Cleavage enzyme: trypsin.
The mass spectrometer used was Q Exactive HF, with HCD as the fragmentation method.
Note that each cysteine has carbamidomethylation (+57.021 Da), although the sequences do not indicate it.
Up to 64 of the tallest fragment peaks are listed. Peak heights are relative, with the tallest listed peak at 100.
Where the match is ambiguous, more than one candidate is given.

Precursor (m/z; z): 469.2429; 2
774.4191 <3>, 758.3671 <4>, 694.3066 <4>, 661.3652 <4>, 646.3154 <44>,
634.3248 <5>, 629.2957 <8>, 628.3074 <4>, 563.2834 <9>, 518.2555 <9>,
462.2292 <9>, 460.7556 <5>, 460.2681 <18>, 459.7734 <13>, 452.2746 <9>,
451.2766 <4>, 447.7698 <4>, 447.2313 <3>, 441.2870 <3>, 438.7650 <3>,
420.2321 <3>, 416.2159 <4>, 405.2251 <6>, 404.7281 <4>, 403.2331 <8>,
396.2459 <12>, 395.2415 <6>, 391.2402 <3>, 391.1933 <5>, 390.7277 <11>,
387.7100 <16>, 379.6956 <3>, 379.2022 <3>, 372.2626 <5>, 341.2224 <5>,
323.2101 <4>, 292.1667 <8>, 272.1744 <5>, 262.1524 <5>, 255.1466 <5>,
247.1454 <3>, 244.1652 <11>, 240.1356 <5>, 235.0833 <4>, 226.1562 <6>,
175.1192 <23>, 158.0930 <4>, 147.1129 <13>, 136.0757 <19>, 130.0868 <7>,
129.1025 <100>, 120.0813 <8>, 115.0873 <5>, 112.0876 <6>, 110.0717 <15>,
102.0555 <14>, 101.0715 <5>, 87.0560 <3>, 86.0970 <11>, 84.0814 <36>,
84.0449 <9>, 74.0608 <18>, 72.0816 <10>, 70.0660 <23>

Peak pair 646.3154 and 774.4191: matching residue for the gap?
The step is 128.1037; lysine (K) has residue mass 128.0950 and matches it.

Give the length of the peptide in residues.
Peptide length = 7 residues.

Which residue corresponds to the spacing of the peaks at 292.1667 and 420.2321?
Delta = 128.0654; match: glutamine (Q) (residue mass 128.0586).

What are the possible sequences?
- YKQDVER - 0.99

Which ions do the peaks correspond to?
- 175.1192: y1
- 403.2331: y3
- 518.2555: y4
- 646.3154: y5
- 774.4191: y6
- 387.7100: y6(2+)
- 292.1667: b2
- 420.2321: b3
- 634.3248: b5
- 158.0930: y1-NH3
- 628.3074: y5-H2O
- 629.2957: y5-NH3
- 379.2022: y6-NH3(2+)
- 72.0816: immonium V
- 84.0449: immonium E-H2O
- 84.0814: immonium K-NH3
- 101.0715: immonium Q
- 102.0555: immonium E
- 112.0876: immonium R-NH3
- 136.0757: immonium Y

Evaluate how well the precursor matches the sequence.
We calculate m/z 469.2405, so the error is +5.1 ppm.

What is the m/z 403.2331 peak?
At m/z 403.2331: y3, corresponding to the last 3 residues (VER), charge 1+.

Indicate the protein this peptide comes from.
Structural maintenance of chromosomes protein 5 (SMC5, Q8IY18), residues 246 to 252.